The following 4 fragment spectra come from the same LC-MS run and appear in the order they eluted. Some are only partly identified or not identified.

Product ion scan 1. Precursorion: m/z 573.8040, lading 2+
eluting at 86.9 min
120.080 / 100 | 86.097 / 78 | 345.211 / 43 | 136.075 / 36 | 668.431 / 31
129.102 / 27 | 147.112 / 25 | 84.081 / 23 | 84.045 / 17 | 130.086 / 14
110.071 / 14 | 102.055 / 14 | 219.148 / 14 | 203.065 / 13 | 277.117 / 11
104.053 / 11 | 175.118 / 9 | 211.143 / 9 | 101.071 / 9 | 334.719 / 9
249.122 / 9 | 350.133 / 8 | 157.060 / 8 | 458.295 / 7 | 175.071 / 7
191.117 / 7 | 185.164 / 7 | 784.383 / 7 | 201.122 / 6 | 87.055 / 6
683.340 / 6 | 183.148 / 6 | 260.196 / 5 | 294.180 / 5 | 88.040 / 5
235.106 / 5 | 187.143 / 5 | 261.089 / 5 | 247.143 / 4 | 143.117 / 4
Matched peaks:
- 84.045: Imm-E-H2O
- 84.081: Imm-K-NH3
- 86.097: Imm-L/I
- 88.040: Imm-D
- 102.055: Imm-E
- 120.080: Imm-F
- 129.102: y1-H2O
- 130.086: y1-NH3
- 147.112: y1
- 175.071: a2
- 183.148: int PL-CO
- 203.065: b2
- 211.143: int PL
- 249.122: int FE-CO
- 277.117: int FE
- 334.719: y6++
- 345.211: y3
- 350.133: b3
- 458.295: y4
- 668.431: y6
- 784.383: b7-H2O
Possible peptides: {"SDFEPLLPTK": "near certain, 99%"}

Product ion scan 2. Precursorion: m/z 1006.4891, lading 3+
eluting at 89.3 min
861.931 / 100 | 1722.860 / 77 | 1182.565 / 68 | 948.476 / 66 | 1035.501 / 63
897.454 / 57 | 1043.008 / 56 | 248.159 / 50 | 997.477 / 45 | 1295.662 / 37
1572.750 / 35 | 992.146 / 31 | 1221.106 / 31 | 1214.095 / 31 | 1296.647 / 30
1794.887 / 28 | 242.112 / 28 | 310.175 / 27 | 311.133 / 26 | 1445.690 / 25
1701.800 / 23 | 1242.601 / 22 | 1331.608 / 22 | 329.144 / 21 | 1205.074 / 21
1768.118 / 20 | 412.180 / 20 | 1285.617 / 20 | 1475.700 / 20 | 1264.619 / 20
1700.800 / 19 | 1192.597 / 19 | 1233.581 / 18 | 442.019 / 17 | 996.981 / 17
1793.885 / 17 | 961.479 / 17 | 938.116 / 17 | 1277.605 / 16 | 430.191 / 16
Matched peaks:
- 242.112: int SGP
- 248.159: y2
- 329.144: b4-H2O
- 430.191: b5-H2O
- 861.931: y16++
- 897.454: y17++
- 948.476: y8
- 961.479: y18++
- 1035.501: y9
- 1043.008: y19++
- 1182.565: y10
- 1205.074: y22-NH3++
- 1233.581: y23-NH3++
- 1285.617: y24++
- 1295.662: y11
- 1722.860: y16
- 1793.885: y17
- 1794.887: y17 M+1
Possible peptides: {"TSTGTSGPSR[+0.9840]YQAPGSSVLFSSNLRDDTK": "toss-up, 40%"}

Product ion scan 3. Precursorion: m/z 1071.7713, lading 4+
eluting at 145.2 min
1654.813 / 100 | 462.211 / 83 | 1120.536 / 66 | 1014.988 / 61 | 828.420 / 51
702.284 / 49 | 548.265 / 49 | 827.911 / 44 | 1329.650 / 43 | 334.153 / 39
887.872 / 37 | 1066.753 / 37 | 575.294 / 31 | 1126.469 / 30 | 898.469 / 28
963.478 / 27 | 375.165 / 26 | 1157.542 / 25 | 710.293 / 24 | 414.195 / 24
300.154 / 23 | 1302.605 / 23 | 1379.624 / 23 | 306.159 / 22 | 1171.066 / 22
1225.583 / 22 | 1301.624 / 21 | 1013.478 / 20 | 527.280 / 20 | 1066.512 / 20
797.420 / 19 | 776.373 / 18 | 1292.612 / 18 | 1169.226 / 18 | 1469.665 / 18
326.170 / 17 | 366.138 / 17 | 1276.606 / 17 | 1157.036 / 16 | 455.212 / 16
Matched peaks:
- 306.159: a2
- 326.170: int PEV
- 334.153: b2
- 375.165: int PNY
- 462.211: b3
- 575.294: b4
- 797.420: y7
- 827.911: y15++
- 828.420: y15++ M+1
- 898.469: y8
- 1014.988: y18++
- 1120.536: y20++
- 1171.066: y21++
- 1292.612: y24-H2O++
- 1301.624: y24++
- 1329.650: y12
- 1654.813: y15
Possible peptides: {"FWQLPGVFSTQVGYAGGFTPNPNYPEVC[+57.0215]TGLTGHTEVVR isolated at M+1": "likely, 75%", "FWQLPGVFSTQ[+0.9840]VGYAGGFTPNPNYPEVC[+57.0215]TGLTGHTEVVR": "long shot, 10%"}
A deamidated peptide is hard to tell from a heavier isotope of the unmodified one.

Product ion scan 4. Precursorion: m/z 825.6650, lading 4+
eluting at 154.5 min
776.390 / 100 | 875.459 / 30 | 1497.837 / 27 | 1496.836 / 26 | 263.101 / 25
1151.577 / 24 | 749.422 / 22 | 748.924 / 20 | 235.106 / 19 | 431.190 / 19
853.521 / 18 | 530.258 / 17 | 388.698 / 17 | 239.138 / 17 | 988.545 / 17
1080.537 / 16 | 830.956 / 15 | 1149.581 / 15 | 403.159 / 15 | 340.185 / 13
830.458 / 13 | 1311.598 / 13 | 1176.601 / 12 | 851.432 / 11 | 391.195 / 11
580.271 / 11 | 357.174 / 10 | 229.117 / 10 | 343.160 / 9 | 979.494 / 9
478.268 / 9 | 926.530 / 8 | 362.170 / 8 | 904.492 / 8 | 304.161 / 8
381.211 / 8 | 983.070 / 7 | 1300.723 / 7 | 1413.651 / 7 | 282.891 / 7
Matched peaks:
- 235.106: a2
- 263.101: b2
- 304.161: y2
- 362.170: b3
- 388.698: y6++
- 391.195: int NYL
- 431.190: b4-H2O
- 530.258: b5-H2O
- 580.271: y4
- 776.390: y6
- 875.459: y7
- 988.545: y8
- 1176.601: y10
Possible peptides: {"DFVSVVAMGGNYLLNVGANSDGMIVPVFEER": "very likely, 90%"}

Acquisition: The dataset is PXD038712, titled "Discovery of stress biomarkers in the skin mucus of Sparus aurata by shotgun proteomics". The origin of the sample is Sparus aurata. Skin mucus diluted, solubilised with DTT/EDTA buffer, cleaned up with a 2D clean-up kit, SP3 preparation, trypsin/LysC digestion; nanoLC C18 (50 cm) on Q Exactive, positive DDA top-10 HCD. Conditions of this sample: material: skin mucus; treatment: hypoxia. The peptides result from digestion with trypsin. Source instrument: Q Exactive.